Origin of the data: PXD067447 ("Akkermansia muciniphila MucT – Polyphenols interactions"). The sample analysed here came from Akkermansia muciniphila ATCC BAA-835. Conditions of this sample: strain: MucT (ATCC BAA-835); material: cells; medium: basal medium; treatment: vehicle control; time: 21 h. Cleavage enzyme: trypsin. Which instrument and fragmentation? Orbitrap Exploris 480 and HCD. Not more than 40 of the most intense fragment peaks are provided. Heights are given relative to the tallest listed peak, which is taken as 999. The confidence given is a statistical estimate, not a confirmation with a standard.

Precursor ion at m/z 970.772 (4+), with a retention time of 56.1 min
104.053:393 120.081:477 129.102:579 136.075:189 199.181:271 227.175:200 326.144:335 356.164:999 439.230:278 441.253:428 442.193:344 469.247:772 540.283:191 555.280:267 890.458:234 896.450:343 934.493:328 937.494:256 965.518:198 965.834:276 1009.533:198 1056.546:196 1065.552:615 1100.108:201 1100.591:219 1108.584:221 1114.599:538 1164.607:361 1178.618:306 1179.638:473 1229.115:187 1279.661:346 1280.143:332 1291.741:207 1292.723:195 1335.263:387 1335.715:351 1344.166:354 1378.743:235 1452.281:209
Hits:
- (-17.03)-QLMLAPNNIFSPASGKPIATPTQDIILGAYFLTHTR: high, 90%
Modifications: cyclisation to pyroglutamate on the N-terminus
Molecular formula: C178H279N45O50S
Bond coverage: 9 of 35
Order not fixed by the main ion series: Q1-M3, P6-K16, P17-I18, A19-I25, G28-A29, Y30-R36
Peak labels:
imm. M: 104.053
imm. F: 120.081
imm. Y: 136.075
int II-CO: 199.181
int II: 227.175
int PNN: 326.144
b3: 356.164
int PNNI: 439.230
a4: 441.253
int PTQD: 442.193
b4: 469.247
b5: 540.283
int PTQDI: 555.280
y7: 937.494
y17-NH3++: 965.518
y18++: 1009.533
y9: 1065.552
b22-NH3++: 1108.584
y20++: 1114.599
y10: 1178.618
y11: 1291.741